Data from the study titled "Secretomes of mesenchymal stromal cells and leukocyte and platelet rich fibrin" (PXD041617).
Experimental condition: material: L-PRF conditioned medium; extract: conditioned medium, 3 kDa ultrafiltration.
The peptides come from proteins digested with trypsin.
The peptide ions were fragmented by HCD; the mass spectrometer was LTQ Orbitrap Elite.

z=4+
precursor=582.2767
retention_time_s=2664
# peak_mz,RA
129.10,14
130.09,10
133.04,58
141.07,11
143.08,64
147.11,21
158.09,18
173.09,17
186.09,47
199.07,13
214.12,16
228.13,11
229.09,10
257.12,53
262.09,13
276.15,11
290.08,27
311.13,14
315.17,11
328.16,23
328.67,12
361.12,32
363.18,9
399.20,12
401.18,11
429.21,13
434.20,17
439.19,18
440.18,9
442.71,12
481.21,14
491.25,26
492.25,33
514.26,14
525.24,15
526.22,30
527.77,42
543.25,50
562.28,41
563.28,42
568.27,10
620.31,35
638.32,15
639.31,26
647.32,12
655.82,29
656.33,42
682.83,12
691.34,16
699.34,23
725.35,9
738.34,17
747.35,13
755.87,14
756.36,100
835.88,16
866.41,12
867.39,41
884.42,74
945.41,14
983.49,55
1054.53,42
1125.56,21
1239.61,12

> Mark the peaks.
147.11 [y1 +K], 276.15 [y2 +E], 491.25 [y4 +SQ], 562.28 [y5 +A], 699.34 [y6 +H], 756.36 [y7 +G], 884.42 [y8 +Q], 442.71 [y8^2], 983.49 [y9 +V], 492.25 [y9^2], 1054.53 [y10 +A], 527.77 [y10^2], 1125.56 [y11 +A], 563.28 [y11^2], 1239.61 [y12 +N], 620.31 [y12^2], 655.82 [y13^2 +A], 691.34 [y14^2 +A], 755.87 [y15^2 +E], 835.88 [y16^2 +C[Carbamidomethyl]], 143.08 [b2 +AA], 214.12 [b3 +A], 315.17 [b4 +T], 429.21 [b5 +N], 543.25 [b6 +N], 656.33 [b7 +L], 945.41 [b9 +C[Carbamidomethyl]E], 129.10 [y1-H2O], 130.09 [y1-NH3], 866.41 [y8-H2O], 867.39 [y8-NH3], 434.20 [y8-NH3^2], 647.32 [y13-NH3^2], 682.83 [y14-NH3^2], 747.35 [y15-NH3^2], 525.24 [b6-H2O], 526.22 [b6-NH3], 638.32 [b7-H2O], 639.31 [b7-NH3], 158.09 [int(AN-CO)], 173.09 [int(AT)], 186.09 [int(AN)], 228.13 [int(NL)], 229.09 [int(NN)], 257.12 [int(AAN)], 262.09 [int(C[Carbamidomethyl]E-CO)], 290.08 [int(C[Carbamidomethyl]E)], 328.16 [int(AANA)], 361.12 [int(C[Carbamidomethyl]EA)], 401.18 [int(ATNN)], 133.04 [immonium C(cam)]

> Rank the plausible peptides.
  AAATNNLC[Carbamidomethyl]EAANAAVQGHASQEK - 99%

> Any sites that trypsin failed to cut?
No site was missed.

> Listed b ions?
b2, b3, b4, b5, b6, b7 and b9.

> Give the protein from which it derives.
Talin-1 (TLN1, Q9Y490), residues 2401 to 2423.